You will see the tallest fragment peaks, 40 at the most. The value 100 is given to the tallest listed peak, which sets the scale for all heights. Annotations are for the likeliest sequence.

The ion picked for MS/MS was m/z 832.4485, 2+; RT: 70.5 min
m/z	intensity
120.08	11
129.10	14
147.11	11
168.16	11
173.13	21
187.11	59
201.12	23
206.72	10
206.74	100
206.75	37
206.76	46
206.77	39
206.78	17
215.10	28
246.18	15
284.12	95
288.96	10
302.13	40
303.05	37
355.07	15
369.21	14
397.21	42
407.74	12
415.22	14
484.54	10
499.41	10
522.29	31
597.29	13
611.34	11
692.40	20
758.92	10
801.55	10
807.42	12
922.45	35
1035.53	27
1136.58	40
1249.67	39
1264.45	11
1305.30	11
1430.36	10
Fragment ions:
ion	m/z
y(1) +K	147.11
y(2) +V	246.18
y(4) +FE	522.29
y(6) +GI	692.40
y(7) +D	807.42
y(8) +D	922.45
y(9) +I	1035.53
y(10) +T	1136.58
y(11) +L	1249.67
b(2) +DV	215.10
b(3) +S	302.13
b(4) +I	415.22
y(1)-H2O	129.10
b(3)-H2O	284.12
b(4)-H2O	397.21
b(6)-H2O	611.34
a(2)	187.11
int(SI-CO)	173.13
int(SI)	201.12
imm F	120.08
Top candidate: DVSILTIDDGIFEVK
Match confidence: almost certain, 99%
Alternative assignments: none found
Mods: none
Elemental formula: C75H122N16O26
Theoretical neutral mass: 1662.8716 Da
Precursor mass error: +6.5 ppm
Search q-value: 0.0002
Specificity: one end was not made by the enzyme
Order taken from the database: D1-V2, G10-I11, F12-E13

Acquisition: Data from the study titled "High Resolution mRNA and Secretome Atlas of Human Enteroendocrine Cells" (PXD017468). Sample source (organism): Homo sapiens. Sample details: material: organoid conditioned medium; treatment: forskolin; dose: 10 µM; time: 24 h secretion after 5 days differentiation; extract: 10 kDa filtrate, endogenous peptides. Digestion of the proteins employed trypsin. The instrument in this experiment was Q Exactive HF; ions were fragmented by HCD.